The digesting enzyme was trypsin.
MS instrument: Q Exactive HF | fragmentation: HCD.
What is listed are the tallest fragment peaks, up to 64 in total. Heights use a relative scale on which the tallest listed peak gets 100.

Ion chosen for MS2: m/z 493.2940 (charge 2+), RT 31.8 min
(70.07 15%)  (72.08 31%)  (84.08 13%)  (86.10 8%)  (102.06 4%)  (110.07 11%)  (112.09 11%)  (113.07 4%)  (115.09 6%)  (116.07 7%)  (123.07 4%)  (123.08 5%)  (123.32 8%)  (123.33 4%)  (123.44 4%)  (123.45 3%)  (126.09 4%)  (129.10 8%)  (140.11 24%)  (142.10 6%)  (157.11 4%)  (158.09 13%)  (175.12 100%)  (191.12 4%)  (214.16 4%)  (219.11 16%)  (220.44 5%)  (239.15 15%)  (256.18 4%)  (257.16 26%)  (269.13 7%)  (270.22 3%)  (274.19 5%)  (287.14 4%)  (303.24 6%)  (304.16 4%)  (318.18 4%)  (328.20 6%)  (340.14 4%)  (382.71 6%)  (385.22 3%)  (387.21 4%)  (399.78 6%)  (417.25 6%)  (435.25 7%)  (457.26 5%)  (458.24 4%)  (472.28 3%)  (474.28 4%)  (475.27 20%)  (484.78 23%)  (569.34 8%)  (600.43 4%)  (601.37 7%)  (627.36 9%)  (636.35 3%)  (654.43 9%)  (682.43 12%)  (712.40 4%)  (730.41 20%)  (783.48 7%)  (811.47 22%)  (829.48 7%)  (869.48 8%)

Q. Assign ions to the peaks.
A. 72.08 [immonium V], 86.10 [immonium L/I], 102.06 [immonium E], 112.09 [immonium R-NH3], 157.11 [y1-H2O], 158.09 [y1-NH3], 175.12 [y1], 239.15 [b2-NH3], 256.18 [b2], 287.14 [y2-NH3], 304.16 [y2], 385.22 [b3], 417.25 [y3], 484.78 [p-NH3(2+)], 569.34 [b4], 601.37 [y4], 654.43 [a5], 682.43 [b5], 712.40 [y5-H2O], 730.41 [y5], 783.48 [a6], 811.47 [b6], 829.48 [y6]

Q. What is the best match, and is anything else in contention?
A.
1) RVEK[Propionyl]LER (90%)

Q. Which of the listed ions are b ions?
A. b2, b3, b4, b5 and b6.